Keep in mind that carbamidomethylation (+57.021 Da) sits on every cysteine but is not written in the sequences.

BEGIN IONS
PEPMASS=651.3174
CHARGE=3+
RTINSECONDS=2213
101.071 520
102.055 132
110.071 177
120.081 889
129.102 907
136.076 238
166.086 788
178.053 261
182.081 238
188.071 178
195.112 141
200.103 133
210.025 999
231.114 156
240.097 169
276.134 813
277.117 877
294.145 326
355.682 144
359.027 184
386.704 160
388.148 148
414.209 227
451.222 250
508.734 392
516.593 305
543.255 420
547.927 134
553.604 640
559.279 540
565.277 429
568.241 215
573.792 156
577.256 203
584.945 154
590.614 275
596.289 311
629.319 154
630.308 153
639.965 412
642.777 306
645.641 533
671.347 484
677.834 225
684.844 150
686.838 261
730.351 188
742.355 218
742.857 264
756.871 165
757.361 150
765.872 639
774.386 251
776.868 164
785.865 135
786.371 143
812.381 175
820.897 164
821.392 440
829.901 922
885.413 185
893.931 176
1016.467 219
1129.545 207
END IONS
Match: GRAEEKTEDLKN(deam)SAQQF
Est. probability: 0.95
Molecular formula: C81H130N24O32
Calculated mass: 1950.9283 Da
Error: +1.1 ppm
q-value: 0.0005
Residues whose order the peaks leave open: G1-E4
Peak identities: 166.086 is y1 | 294.145 is y2 | 414.209 is b4 | 543.255 is b5 | 671.347 is b6 | 386.704 is b7 2+ | 451.222 is b8 2+ | 1016.467 is b9 | 508.734 is b9 2+ | 1129.545 is b10 | 565.277 is b10 2+ | 629.319 is b11 2+ | 686.838 is b12 2+ | 730.351 is b13 2+ | 765.872 is b14 2+ | 829.901 is b15 2+ | 893.931 is b16 2+ | 276.134 is y2-H2O | 277.117 is y2-NH3 | 677.834 is b12-H2O 2+ | 756.871 is b14-H2O 2+ | 757.361 is b14-NH3 2+ | 820.897 is b15-H2O 2+ | 821.392 is b15-NH3 2+ | 885.413 is b16-NH3 2+ | 645.641 is prec-NH3 3+ | 200.103 is internal AQ | 101.071 is immonium Q | 102.055 is immonium E | 120.081 is immonium F

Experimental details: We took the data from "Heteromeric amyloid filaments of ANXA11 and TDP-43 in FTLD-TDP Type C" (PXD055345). The sample is from Homo sapiens. Conditions of this sample: material: prefrontal cortex, sarkosyl-insoluble filament extract; clinical group: FTLD-TDP type C; extract: sarkosyl-insoluble, chymotrypsin digest; fraction: 1. The enzyme used for digestion was chymotrypsin. Tandem mass spectra were obtained on Q Exactive Plus by means of HCD fragmentation.